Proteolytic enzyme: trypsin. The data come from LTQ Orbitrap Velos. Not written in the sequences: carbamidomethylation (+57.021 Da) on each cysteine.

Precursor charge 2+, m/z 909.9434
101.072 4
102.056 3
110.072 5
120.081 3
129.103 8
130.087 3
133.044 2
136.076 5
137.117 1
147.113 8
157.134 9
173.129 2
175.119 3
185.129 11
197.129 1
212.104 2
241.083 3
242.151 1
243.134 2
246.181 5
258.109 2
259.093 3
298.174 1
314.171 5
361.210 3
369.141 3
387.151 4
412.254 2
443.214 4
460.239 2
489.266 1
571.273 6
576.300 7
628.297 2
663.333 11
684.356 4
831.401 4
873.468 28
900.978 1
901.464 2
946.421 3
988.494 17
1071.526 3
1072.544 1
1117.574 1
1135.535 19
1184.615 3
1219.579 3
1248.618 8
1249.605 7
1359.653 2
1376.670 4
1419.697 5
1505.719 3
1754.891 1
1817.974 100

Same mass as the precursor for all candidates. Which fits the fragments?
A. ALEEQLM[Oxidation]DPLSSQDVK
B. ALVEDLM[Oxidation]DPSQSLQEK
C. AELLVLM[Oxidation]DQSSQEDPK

Best fit: A

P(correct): 0.99
Ion assignments: 101.072 -> imm(Q), 102.056 -> imm(E), 129.103 -> y1-H2O+, 130.087 -> y1-NH3+, 147.113 -> y1+, 157.134 -> a2+, 185.129 -> b2+, 241.083 -> int(EE-H2O), 242.151 -> int(QL), 243.134 -> int(LE), 246.181 -> y2+, 258.109 -> int(EQ), 259.093 -> int(EE), 298.174 -> int(PLS), 314.171 -> b3+, 361.210 -> y3+, 369.141 -> int(EEQ-H2O), 387.151 -> int(EEQ), 443.214 -> b4+, 489.266 -> y4+, 571.273 -> b5+, 576.300 -> y5+, 628.297 -> int(PLSSQD), 663.333 -> y6+, 684.356 -> b6+, 831.401 -> b7+, 873.468 -> y8+, 946.421 -> b8+, 988.494 -> y9+, 1071.526 -> y10-CH4SO+, 1135.535 -> y10+, 1184.615 -> y11-CH4SO+, 1248.618 -> y11+, 1359.653 -> y12-NH3+, 1376.670 -> y12+, 1505.719 -> y13+